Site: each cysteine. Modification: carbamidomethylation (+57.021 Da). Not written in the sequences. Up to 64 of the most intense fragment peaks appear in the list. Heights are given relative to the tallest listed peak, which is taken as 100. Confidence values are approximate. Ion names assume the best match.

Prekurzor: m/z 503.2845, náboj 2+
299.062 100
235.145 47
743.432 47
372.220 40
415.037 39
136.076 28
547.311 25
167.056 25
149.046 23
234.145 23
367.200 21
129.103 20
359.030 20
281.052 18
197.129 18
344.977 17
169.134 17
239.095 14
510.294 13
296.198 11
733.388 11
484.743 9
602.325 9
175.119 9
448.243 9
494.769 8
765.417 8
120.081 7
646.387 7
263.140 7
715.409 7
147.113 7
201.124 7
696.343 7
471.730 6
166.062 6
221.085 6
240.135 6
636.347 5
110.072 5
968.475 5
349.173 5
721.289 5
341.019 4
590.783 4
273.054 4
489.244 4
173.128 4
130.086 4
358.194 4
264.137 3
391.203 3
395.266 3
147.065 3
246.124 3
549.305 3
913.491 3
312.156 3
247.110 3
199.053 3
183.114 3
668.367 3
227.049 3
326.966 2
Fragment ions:
m/z 129.10: y1-H2O
m/z 130.09: y1-NH3
m/z 136.08: imm(Y)
m/z 147.11: y1
m/z 234.15: y2
m/z 235.15: a2
m/z 263.14: b2
m/z 296.20: internal-VPV
m/z 349.17: y3
m/z 372.22: y7++
m/z 395.27: internal-VPVV
m/z 448.24: y4
m/z 494.77: prec-NH3++
m/z 510.29: internal-PVVVD
m/z 547.31: y5
m/z 743.43: y7
Interpretation: YVPVVVDSK - 0.99
Modifications: none; Formula: C47H76N10O14; Mass error: +0.2 ppm; Backbone bonds with an ion: 6 of 8; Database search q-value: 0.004; Neutral mass: 1004.554 Da; Residues whose order the peaks leave open: Y1-V2, P3-V4

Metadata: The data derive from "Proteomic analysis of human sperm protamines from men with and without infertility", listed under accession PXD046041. Source organism: Homo sapiens. Recorded for this sample: material: sperm; extract: acid-extracted protamines, gel bands of protamine 1 and 2. Proteolysis was carried out with trypsin. What were the spectra measured on? Orbitrap Fusion Lumos.